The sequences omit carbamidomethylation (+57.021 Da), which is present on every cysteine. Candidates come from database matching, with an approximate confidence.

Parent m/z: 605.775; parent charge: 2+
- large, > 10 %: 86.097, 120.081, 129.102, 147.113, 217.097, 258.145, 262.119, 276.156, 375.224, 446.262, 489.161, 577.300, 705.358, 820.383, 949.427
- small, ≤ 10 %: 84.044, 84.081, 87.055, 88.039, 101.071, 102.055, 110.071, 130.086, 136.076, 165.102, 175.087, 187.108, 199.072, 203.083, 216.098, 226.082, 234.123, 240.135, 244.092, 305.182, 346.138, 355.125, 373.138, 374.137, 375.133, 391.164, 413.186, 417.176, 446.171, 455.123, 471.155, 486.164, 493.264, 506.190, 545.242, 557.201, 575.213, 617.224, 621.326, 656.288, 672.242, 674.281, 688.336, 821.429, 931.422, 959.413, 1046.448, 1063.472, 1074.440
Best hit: FNEDQMAVEK [near certain]
PTMs: none; Molecular formula: C51H79N13O19S; Matched intensity: 83%; Cleavages seen: 9 of 9; Protein: Transaldolase (SMACR_05032, A0A8S9A325); Organism: Sordaria macrospora; Observed mass: 1209.535 Da; Cleavage: one end was not made by the enzyme; Order not fixed by the main ion series: none
Identified fragments: {"y1": 147.113, "y2": 276.156, "y3": 375.224, "y4": 446.262, "y5": 577.300, "y6": 705.358, "y7": 820.383, "y8": 949.427, "y9": 1063.472, "b2": 262.119, "b3": 391.164, "b4": 506.190, "y1-H2O": 129.102, "y1-NH3": 130.086, "y2-H2O": 258.145, "y6-NH3": 688.336, "y8-H2O": 931.422, "y9-NH3": 1046.448, "b3-NH3": 374.137, "b4-NH3": 489.161, "b5-NH3": 617.224, "a2": 234.123, "int. MA": 203.083, "int. NE-CO": 216.098, "int. NE-H2O": 226.082, "int. NE": 244.092, "int. EDQ-H2O": 355.125, "int. EDQ": 373.138, "int. DQM": 375.133, "int. DQMA": 446.171, "E-H2O immonium": 84.044, "K-NH3 immonium": 84.081, "N immonium": 87.055, "D immonium": 88.039, "Q immonium": 101.071, "E immonium": 102.055, "F immonium": 120.081}

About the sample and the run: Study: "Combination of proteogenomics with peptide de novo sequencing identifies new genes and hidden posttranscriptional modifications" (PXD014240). The sample was sourced from Sordaria macrospora. Experimental condition: strain: R19027 (wild type); genotype: wild type; genome: PRJNA391581; material: mycelium; time: 7 days; medium: BMM liquid medium; method: trypsin digestion, pH 8. The peptides come from proteins digested with trypsin.